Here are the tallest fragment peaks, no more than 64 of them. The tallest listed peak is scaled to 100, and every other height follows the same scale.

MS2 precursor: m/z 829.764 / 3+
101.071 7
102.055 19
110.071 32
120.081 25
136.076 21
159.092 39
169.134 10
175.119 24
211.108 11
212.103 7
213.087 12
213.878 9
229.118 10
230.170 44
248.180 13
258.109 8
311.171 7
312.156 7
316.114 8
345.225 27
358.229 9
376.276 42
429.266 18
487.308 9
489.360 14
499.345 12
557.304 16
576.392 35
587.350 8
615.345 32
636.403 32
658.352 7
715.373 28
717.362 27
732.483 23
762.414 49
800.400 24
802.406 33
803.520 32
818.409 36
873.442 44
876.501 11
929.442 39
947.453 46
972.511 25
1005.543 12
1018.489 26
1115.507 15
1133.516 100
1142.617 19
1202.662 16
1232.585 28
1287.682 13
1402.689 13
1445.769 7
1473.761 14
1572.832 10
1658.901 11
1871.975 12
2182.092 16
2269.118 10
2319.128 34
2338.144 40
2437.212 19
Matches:
- (+229.16)-GSLDDTEADVLGLVASGTPDVAR (99%)
Modified residues: a TMT 6/10/11-plex tag on the N-terminus; Calculated mass: 2486.2703 Da; Explained intensity: 52%; Cleavages seen: 17 of 22; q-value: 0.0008; Source protein: Glutathione hydrolase 6 (GGT6, Q6P531); Position in protein: 406-428; Order taken from the database: G1-L3, P19-D20, V21-A22
Peak assignments:
| m/z | ion |
|---|---|
| 1133.516 | b9 |
| 762.414 | y16-17^2+ |
| 947.453 | b7 |
| 230.170 | intact tag |
| 873.442 | y9 |
| 929.442 | b7-18 |
| 818.409 | b6 |
| 802.406 | y8 |
| 1232.585 | b10 |
| 715.373 | y7 |
| 345.225 | y3 |
| 717.362 | b5 |
| 1018.489 | b8 |
| 972.511 | y10 |
| 175.119 | y1 |
| 800.400 | b6-18 |
| 1142.617 | y12 |
| 102.055 | imm. E |
| 557.304 | y5 |
| 1115.507 | b9-18 |
| 1402.689 | b12 |
| 213.087 | internal PD |
| 229.118 | internal LD |
| 487.308 | b3 |
| 316.114 | internal EAD |
| 312.156 | internal PDV |
| 658.352 | y6 |

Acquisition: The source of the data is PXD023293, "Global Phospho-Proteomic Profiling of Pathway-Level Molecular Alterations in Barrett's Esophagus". The sample derives from Homo sapiens. Conditions of this sample: material: esophageal biopsy; multiplexed: Barrett's esophagus, paired adjacent normal and non-Barrett's control biopsies. Proteolysis was carried out with trypsin. The mass spectrometer used for acquisition was Q Exactive HF-X. Fragment m/z values are singly charged equivalents where a charge could be assigned, and as recorded otherwise.